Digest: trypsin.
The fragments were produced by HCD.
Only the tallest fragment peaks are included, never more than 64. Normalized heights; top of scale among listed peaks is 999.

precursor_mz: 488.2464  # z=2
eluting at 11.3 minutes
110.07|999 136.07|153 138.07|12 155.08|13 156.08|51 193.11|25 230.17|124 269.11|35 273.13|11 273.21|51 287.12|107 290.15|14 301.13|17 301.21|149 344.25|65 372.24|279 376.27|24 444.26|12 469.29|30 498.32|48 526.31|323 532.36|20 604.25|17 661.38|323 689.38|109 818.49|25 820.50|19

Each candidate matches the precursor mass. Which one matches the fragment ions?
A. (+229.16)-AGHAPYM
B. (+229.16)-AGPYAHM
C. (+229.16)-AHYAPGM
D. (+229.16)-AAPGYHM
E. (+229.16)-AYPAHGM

D, peptide (+229.16)-AAPGYHM.

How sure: 0.95
Ion assignments:
y2 +HM 287.12
y5 +PGY 604.25
b1 +(+229.16)-A 301.21
b2 +A 372.24
b3 +P 469.29
b4 +G 526.31
b5 +Y 689.38
y2-H2O 269.11
a1 273.21
a2 344.25
a4 498.32
a5 661.38
PG internal 155.08
YH-CO internal 273.13
YH internal 301.13
imm H 110.07
imm Y 136.07
cleaved tag 230.17